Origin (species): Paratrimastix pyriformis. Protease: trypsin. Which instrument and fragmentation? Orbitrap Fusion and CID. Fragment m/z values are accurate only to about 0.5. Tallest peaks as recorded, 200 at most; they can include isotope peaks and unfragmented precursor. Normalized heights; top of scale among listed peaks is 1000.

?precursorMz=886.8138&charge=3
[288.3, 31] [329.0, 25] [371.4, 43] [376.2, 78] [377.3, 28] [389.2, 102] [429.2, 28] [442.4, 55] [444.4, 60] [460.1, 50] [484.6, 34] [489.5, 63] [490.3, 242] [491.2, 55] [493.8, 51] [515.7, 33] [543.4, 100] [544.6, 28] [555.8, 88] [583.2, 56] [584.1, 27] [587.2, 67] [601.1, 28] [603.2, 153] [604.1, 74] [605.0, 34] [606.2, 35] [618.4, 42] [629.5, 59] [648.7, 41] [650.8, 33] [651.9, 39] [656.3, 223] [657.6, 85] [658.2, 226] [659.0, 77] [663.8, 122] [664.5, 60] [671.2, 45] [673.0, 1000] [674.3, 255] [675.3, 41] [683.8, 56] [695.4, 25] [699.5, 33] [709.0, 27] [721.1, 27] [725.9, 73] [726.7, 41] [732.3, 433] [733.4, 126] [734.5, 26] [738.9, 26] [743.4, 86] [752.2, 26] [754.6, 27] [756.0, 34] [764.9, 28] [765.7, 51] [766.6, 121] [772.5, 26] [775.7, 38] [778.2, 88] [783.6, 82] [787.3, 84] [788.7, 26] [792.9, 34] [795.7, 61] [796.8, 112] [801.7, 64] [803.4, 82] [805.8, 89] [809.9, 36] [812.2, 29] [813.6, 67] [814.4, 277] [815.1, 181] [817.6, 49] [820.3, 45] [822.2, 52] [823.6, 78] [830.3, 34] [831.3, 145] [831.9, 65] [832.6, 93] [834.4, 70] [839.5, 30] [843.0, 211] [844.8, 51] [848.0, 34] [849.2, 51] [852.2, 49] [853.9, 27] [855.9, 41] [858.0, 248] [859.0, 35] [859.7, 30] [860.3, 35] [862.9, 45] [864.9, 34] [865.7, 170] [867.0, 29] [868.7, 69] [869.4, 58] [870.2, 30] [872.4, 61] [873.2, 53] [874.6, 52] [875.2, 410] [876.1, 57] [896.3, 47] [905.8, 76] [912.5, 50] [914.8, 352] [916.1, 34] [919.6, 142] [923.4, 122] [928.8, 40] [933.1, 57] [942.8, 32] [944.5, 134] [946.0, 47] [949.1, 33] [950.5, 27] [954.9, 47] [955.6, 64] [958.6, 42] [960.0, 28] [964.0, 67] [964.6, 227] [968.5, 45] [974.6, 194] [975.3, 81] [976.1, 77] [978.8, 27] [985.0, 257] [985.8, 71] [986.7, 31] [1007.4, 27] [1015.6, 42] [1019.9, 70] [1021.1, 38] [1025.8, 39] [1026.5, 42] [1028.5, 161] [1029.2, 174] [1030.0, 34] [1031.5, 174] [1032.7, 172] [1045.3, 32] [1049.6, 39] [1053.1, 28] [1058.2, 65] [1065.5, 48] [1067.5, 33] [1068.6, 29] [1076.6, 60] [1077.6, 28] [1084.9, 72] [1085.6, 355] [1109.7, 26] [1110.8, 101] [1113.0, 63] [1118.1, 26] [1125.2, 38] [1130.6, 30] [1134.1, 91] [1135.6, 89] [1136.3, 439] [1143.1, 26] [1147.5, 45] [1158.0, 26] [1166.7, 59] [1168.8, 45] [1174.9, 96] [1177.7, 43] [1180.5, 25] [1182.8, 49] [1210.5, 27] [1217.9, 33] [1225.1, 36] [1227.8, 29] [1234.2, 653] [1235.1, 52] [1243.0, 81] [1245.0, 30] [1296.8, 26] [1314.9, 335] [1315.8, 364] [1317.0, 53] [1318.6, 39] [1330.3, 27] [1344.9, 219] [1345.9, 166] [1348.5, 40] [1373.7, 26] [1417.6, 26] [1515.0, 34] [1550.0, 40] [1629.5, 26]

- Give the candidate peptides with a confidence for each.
  (+229.16)-TIVISAC(+57.02)GPDTPSDALVEITTLR 99%

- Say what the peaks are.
  b11^2 673.0; y6 732.3; b16^2 914.8; y12 1314.9; b15^2 858.0; y4 490.3; y12^2 658.2; b4 656.3; y16^2 843.0; b7 974.6; b8 1031.5; b18^2 1028.5; y5 603.2; y7 831.3; y8 944.5; y6 M+1 733.4; y17^2 923.4; b11-H2O^2 663.8; y3 389.2; b9-H2O 1110.8; b3 543.4; b20^2 1135.6; b5 743.4; b22^2 1243.0; y5 M+1 604.1; b2 444.4; y4 M+1 491.2; y9 1015.6; y2 288.3; y10 1130.6; b3 M+1 544.6

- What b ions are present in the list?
  b2, b3, b4, b5, b7, b8, b11, b15, b16, b18, b20 and b22.

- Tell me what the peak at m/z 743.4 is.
  The annotation at m/z 743.4 is b5, which stands for the first 5 residues (TIVIS), charge 1+.